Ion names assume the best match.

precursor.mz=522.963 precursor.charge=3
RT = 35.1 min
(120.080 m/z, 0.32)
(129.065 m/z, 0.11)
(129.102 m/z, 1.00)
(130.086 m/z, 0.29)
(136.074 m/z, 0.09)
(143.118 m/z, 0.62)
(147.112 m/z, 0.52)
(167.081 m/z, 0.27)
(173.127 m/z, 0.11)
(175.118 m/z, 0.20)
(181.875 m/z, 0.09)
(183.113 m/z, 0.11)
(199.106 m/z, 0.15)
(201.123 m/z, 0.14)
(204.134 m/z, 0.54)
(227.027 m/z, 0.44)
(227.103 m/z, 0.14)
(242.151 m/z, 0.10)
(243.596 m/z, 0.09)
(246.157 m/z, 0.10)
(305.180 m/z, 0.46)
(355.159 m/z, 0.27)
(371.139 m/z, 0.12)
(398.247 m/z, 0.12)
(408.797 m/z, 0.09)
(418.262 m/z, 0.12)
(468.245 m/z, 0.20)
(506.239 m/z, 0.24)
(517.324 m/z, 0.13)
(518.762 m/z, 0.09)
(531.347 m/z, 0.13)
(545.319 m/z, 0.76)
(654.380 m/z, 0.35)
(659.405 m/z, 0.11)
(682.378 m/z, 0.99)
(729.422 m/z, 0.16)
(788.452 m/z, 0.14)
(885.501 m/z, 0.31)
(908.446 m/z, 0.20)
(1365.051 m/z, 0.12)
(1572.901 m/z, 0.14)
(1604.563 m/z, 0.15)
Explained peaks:
y1 +K	147.112
y2 +G	204.134
y3 +T	305.180
y4 +I	418.262
y5 +L	531.347
y6 +Q	659.405
y7 +E	788.452
y8 +P	885.501
b3 +RQL	398.247
b4 +F	545.319
b5 +H	682.378
b8 2+ +PEQ	518.762
y1-H2O	129.102
y1-NH3	130.086
y4-NH3 2+	201.123
a4	517.324
a5	654.380
PE-CO internal	199.106
PE internal	227.103
PEQ internal	355.159
PEQL internal	468.245
immonium F	120.080
Putative IDs:
1. RQLFHPEQLITGK - 50%
2. RQIFHPEQLITGK - 50%
The I/L forms fit the peaks equally well.
Precursor neutral mass: 1565.867 Da

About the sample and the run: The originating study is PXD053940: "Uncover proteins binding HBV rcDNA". Source organism: Homo sapiens. Sample details: strain: HepG2-NTCP-K7; material: cell extract; time: 5 min; extract: streptavidin bead pull-down, urea elution. For digestion, trypsin was used. Instrument: Orbitrap Exploris 480; fragmentation: HCD.